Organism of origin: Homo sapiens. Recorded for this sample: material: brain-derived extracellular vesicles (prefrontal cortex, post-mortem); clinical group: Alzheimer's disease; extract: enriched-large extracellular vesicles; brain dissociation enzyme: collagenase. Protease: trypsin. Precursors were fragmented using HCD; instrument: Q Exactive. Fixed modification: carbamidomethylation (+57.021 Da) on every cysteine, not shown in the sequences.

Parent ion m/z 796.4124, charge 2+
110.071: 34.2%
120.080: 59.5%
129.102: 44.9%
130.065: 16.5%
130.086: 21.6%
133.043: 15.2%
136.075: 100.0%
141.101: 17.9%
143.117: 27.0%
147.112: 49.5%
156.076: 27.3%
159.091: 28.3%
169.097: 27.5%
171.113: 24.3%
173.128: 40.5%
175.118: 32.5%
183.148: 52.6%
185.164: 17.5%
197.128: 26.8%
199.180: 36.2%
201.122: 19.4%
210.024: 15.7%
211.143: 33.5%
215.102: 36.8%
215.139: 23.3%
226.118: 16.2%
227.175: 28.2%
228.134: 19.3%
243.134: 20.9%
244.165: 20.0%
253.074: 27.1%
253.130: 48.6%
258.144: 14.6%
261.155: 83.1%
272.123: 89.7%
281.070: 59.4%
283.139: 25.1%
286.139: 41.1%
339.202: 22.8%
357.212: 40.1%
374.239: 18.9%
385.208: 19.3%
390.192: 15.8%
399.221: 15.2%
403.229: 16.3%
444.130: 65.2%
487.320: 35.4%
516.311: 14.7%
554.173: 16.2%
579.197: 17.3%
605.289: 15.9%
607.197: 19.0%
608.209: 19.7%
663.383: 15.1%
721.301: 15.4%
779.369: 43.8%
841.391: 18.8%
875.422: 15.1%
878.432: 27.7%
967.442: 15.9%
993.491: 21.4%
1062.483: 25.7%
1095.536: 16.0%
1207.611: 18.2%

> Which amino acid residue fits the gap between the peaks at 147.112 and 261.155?
Observed difference: 114.043. Matching residue: asparagine (N). Residue mass: 114.043.

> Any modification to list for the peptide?
No, none.

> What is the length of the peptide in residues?
Length: 14 residues.

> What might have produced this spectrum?
VDGLLTCCSVLINK
Est. probability: 0.99
Also possible: none found

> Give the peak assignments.
y1-H2O at 129.102 | y1-NH3 at 130.086 | Imm-C(cam) at 133.043 | y1 at 147.112 | b2 at 215.102 | y2 at 261.155 | b3 at 272.123 | DGL internal at 286.139 | y3-NH3 at 357.212 | y3 at 374.239 | b4 at 385.208 | DGLL internal at 399.221 | y4 at 487.320 | y8 at 993.491 | y10 at 1207.611